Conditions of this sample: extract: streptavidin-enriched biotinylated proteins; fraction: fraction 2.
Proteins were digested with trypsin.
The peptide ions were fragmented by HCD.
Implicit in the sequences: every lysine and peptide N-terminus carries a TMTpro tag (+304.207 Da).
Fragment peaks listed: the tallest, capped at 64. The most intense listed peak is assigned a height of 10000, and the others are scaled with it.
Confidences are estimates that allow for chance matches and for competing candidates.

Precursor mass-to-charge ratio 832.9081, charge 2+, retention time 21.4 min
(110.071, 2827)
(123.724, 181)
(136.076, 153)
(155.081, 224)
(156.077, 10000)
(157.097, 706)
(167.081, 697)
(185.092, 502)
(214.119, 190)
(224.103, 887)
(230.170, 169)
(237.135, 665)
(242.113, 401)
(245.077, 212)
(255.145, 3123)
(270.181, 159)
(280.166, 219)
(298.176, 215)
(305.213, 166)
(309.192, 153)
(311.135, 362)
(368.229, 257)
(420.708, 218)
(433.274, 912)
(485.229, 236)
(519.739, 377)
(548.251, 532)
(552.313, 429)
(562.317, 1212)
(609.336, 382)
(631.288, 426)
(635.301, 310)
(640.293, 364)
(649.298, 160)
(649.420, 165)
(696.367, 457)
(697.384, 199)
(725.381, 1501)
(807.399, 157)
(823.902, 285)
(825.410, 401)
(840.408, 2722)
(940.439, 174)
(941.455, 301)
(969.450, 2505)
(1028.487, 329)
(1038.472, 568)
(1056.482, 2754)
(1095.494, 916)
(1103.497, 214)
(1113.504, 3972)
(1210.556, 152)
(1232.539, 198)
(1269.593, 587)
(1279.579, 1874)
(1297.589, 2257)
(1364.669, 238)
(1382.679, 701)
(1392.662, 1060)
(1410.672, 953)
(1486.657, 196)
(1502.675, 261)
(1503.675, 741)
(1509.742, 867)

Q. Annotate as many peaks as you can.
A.
  110.071 immonium H
  136.076 immonium Y
  155.081 int GP
  156.077 y1
  157.097 int PS-CO
  167.081 int PS-H2O
  185.092 int PS
  224.103 int SGP-H2O
  237.135 y2-H2O
  242.113 int SGP
  245.077 int DE
  255.145 y2
  280.166 int PSI-H2O
  298.176 int PSI
  305.213 tag ion
  368.229 y3
  433.274 b1
  552.313 y5
  562.317 b2
  609.336 y6
  696.367 y7
  697.384 a3
  725.381 b3
  807.399 y8-H2O
  823.902 parent-H2O^2+
  825.410 y8
  840.408 b4
  940.439 y9
  941.455 a5
  969.450 b5
  1028.487 a6
  1038.472 b6-H2O
  1056.482 b6
  1095.494 b7-H2O
  1103.497 y10
  1113.504 b7
  1210.556 b8
  1232.539 y11
  1269.593 a9
  1279.579 b9-H2O
  1297.589 b9
  1382.679 a10
  1392.662 b10-H2O
  1410.672 b10
  1509.742 b11

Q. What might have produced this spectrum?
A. QEYDESGPSIVH
ID confidence: 0.99